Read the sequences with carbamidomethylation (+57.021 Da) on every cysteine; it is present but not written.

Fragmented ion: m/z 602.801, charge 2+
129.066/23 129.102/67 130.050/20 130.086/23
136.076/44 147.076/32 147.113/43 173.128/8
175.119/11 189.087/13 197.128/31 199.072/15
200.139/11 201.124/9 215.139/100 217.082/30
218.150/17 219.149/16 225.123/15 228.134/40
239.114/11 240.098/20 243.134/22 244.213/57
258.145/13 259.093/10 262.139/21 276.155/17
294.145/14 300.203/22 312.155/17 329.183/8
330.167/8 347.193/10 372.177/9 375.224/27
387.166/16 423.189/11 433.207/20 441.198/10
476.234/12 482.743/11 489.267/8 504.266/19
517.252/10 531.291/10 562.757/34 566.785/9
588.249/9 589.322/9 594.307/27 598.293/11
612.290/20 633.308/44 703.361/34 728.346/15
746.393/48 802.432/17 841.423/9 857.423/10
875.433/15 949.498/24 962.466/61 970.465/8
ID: ELSEIEEVEK
How sure: 0.99
Modifications: none | Chemical formula: C51H85N11O22 | Share of listed intensity explained: 41% | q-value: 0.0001 | Protein match: 90 kDa heat shock protein, putative (EHI_163480, C4M3S9) | Species: Entamoeba histolytica | Observed mass: 1203.587 Da | Order not shown by the fragments: E1-L2
Annotated peaks:
129.066/23 [?] 129.102/67 [y1-H2O] 130.050/20 [?] 130.086/23 [y1-NH3]
136.076/44 [?] 147.076/32 [?] 147.113/43 [y1] 173.128/8 [?]
175.119/11 [?] 189.087/13 [?] 197.128/31 [?] 199.072/15 [?]
200.139/11 [?] 201.124/9 [?] 215.139/100 [a2] 217.082/30 [?]
218.150/17 [?] 219.149/16 [?] 225.123/15 [b2-H2O] 228.134/40 [?]
239.114/11 [?] 240.098/20 [?] 243.134/22 [b2] 244.213/57 [?]
258.145/13 [y2-H2O] 259.093/10 [?] 262.139/21 [?] 276.155/17 [y2]
294.145/14 [?] 300.203/22 [?] 312.155/17 [b3-H2O] 329.183/8 [?]
330.167/8 [b3] 347.193/10 [?] 372.177/9 [internal EIE] 375.224/27 [y3]
387.166/16 [?] 423.189/11 [?] 433.207/20 [?] 441.198/10 [b4-H2O]
476.234/12 [?] 482.743/11 [?] 489.267/8 [?] 504.266/19 [y4]
517.252/10 [?] 531.291/10 [?] 562.757/34 [?] 566.785/9 [?]
588.249/9 [?] 589.322/9 [?] 594.307/27 [?] 598.293/11 [?]
612.290/20 [?] 633.308/44 [y5] 703.361/34 [?] 728.346/15 [?]
746.393/48 [y6] 802.432/17 [?] 841.423/9 [?] 857.423/10 [y7-H2O]
875.433/15 [y7] 949.498/24 [?] 962.466/61 [y8] 970.465/8 [?]

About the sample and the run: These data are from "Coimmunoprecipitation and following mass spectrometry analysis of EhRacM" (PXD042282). Sample from Entamoeba histolytica HM-1:IMSS. Proteins were proteolysed with trypsin. The spectra were recorded on Orbitrap Fusion Lumos.